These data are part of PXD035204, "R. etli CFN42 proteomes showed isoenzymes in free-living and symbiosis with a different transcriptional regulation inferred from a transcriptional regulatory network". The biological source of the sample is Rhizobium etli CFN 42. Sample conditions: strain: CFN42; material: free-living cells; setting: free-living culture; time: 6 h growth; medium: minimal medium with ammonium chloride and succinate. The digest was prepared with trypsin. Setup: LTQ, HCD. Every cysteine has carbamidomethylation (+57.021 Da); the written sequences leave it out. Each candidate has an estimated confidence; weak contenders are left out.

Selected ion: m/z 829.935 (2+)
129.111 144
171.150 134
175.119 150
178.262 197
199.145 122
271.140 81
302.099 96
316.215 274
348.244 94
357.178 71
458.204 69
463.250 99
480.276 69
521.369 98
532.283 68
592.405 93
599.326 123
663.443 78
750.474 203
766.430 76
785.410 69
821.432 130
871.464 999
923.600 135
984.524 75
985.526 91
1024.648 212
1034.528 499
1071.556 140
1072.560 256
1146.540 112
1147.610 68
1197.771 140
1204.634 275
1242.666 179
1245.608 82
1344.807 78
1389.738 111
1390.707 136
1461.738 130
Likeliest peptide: QAAFGLSISGQPGQAAR [very likely]
Mods: none
Chemical formula: C71H115N23O23
Backbone bonds with an ion: 5 of 16
Protein: DNA polymerase III subunit epsilon (dnaQ, Q2KE97)
Residues: 171-187
Neutral mass: 1657.855 Da
Marked peaks: 175.119 (y1+), 1071.556 (y11+), 599.326 (y6+), 985.526 (y10+ isotope), 271.140 (b3+), 984.524 (y10+), 458.204 (b5-NH3+)